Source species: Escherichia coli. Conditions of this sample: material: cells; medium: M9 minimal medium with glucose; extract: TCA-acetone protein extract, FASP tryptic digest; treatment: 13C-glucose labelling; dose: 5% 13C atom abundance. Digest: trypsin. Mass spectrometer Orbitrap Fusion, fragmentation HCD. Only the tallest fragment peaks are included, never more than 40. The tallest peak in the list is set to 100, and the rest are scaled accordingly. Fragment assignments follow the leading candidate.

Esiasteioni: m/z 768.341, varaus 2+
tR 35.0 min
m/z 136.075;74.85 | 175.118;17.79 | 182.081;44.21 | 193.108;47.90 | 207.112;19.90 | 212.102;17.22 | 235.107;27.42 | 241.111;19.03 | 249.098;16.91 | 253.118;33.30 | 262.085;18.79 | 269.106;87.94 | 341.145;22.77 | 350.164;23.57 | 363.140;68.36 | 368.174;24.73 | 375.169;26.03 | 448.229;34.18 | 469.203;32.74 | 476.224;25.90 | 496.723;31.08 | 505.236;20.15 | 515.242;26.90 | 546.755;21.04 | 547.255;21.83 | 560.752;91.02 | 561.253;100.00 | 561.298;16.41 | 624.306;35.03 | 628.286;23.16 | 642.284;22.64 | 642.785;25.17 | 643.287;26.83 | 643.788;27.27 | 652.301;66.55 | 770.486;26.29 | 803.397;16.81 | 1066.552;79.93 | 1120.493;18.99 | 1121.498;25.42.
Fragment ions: imm. Y at 136.075, y1 at 182.081, int PN at 212.102, y2-H2O at 235.107, a2 at 241.111, y2 at 253.118, b2 at 269.106, int PNE at 341.145, b3-H2O at 350.164, b3 at 368.174, int PNEQ at 469.203, b8++ at 496.723, b4 at 515.242, b9++ at 560.752, b9++ 13C at 561.253, a5 at 624.306, b10++ at 642.284, b10++ 13C at 642.785, b10++ 13C2 at 643.287, b10++ 13C3 at 643.788, b5 at 652.301, b9 at 1120.493, b9 13C at 1121.498
Leading candidate: HMVFHPNEQYAY
Probability correct: 0.99
Other candidates: n/a
Modifications: none | Molecular formula: C71H94N18O19S | Calculated monoisotopic mass: 1534.6663 Da | Bond coverage: 8 of 11 | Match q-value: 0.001 | Organism: Escherichia coli | Neutral mass: 1534.667 Da